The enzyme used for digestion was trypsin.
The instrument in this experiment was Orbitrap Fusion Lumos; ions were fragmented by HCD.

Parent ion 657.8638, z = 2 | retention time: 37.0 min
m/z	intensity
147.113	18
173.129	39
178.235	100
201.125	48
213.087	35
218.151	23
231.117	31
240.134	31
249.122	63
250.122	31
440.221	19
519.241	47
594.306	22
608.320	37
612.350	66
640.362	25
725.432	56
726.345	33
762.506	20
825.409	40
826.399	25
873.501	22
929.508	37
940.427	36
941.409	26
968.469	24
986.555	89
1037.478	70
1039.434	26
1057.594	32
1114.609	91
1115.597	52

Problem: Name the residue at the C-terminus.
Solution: K = lysine.

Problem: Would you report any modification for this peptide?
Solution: None to report.

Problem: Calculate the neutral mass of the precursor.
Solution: Evaluating 2 × (m/z − 1.00728) gives 1313.713 Da.

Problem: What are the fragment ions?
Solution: 147.113 -> y1; 218.151 -> y2; 612.350 -> y6; 725.432 -> y7; 929.508 -> y9; 986.555 -> y10; 1057.594 -> y11; 1114.609 -> y12; 608.320 -> y13 2+; 201.125 -> b2; 240.134 -> b3-H2O; 173.129 -> a2

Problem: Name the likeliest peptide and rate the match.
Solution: VTGAGGFIGSHLAK (99%)

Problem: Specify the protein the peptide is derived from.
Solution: Uncharacterized protein (I4F81_004371, A0ACC3BVT1, Pyropia yezoensis), residues 10 to 23.

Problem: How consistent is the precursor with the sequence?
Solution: Using the theoretical m/z of 657.8619, one obtains an error of +2.9 ppm.

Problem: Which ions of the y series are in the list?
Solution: y1, y2, y6, y7, y9, y10, y11, y12 and y13.

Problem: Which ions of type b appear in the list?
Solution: b2.